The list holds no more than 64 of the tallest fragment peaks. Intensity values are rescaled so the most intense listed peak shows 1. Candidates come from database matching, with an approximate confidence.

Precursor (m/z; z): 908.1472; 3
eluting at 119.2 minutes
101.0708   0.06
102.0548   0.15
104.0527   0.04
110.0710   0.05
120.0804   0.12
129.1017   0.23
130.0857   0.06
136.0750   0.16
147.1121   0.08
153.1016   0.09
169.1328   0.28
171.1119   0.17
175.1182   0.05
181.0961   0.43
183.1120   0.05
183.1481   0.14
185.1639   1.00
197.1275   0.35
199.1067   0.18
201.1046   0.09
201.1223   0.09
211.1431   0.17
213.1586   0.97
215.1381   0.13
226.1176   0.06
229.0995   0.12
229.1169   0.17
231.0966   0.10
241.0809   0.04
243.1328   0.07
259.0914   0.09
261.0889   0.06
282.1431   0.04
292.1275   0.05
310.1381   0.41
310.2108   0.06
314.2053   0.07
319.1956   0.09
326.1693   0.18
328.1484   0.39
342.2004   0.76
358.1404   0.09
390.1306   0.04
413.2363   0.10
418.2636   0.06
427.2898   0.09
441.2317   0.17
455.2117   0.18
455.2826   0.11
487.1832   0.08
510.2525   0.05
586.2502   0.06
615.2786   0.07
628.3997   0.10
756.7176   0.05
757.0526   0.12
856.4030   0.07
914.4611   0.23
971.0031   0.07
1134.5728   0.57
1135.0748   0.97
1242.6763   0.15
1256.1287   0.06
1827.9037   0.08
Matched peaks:
185.16	a2
1135.07	y20++ M+1
213.16	b2
342.20	b3
1134.57	y20++
310.14	int(PTE-H2O)
328.15	int(PTE)
914.46	y16++
129.10	y1-H2O
455.21	int(PVEE)
326.17	int(PVE)
441.23	int(EIPT)
1242.68	y11
102.05	imm. E
455.28	b4
628.40	y6
358.14	int(EMP)
201.12	y2-NH3
427.29	a4
319.20	y3
147.11	y1
487.18	int(EEMP)
1827.90	y16
971.00	y17++
615.28	int(PMEEK)
314.21	a3
130.09	y1-NH3
586.25	int(PVEEM)
310.21	int(IPV)
418.26	y4
390.13	int(EEM)
104.05	imm. M
Proposed sequence: IVEIPTEIPVEEMPMEEKPIVTAK, probable
Monoisotopic mass: 2721.4220 Da
Intensity explained: 67%
Bonds covered: 10 of 23
Neutral mass: 2721.420 Da
Residues the ladder does not order: I1-V2, P5-E7, P9-M13, P14-K18, P19-I20, T22-A23

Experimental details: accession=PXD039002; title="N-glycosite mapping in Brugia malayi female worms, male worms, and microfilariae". Sample organism: Brugia malayi. The sample: material: microfilariae; time: microfilariae; treatment: PNGase F deglycosylation in 18O water; extract: total tryptic peptides (no enrichment). Digest: trypsin. Fragmentation: HCD; instrument: Q Exactive.